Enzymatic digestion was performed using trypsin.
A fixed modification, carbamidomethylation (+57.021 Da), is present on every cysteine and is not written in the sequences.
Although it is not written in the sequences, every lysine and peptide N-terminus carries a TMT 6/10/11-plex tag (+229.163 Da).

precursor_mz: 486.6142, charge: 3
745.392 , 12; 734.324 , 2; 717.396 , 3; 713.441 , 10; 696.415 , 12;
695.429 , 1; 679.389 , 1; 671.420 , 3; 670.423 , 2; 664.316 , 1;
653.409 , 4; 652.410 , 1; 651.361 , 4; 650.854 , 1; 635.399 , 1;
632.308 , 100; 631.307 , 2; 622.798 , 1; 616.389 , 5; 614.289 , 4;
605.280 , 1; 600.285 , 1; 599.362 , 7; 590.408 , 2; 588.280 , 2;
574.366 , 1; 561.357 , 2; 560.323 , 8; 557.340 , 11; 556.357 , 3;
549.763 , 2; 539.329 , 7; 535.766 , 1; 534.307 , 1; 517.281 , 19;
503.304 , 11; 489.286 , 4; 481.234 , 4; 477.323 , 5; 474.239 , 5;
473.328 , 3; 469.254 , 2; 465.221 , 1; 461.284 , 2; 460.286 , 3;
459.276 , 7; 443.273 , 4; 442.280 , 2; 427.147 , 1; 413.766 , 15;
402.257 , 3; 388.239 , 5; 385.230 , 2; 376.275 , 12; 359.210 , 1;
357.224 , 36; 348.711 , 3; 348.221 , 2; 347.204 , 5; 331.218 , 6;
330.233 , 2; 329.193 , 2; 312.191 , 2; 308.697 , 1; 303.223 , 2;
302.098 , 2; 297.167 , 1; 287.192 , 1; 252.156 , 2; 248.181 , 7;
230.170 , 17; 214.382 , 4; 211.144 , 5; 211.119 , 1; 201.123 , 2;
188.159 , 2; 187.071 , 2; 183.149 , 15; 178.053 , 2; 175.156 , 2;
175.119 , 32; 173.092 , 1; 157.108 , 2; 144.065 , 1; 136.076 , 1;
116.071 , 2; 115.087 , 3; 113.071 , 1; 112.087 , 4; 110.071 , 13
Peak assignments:
ion	m/z
y1 +R	175.119
y3 +AR	402.257
y4 +T	503.304
y4(2+)	252.156
y5 +I	616.389
y5(2+)	308.697
y6 +P	713.441
y6(2+)	357.224
y7(2+) +I	413.766
b1 +T	331.218
b2 +G	388.239
b3 +E	517.281
b4 +D	632.308
b5 +I	745.392
y1-H2O	157.108
y3-NH3	385.230
y5-NH3	599.362
y6-H2O	695.429
y6-NH3	696.415
y6-H2O(2+)	348.221
y6-NH3(2+)	348.711
a1	303.223
a3	489.286
a5	717.396
int(TA)	173.092
int(IP-CO)	183.149
int(GE)	187.071
int(IP)	211.144
int(GED)	302.098
int(PIT)	312.191
int(TAR)	329.193
int(ITAR)	442.280
int(PITAR)	539.329
imm(R-NH3)	112.087
intact tag	230.170
Candidate: TGEDIPITARR
Match probability: 99%
Runners-up: -
Modifications: only the fixed ones; Precursor error: +0.5 ppm; Explained intensity: 68%; Bond coverage: 9 of 10; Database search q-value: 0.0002; Order not fixed by the main ion series: A9-R10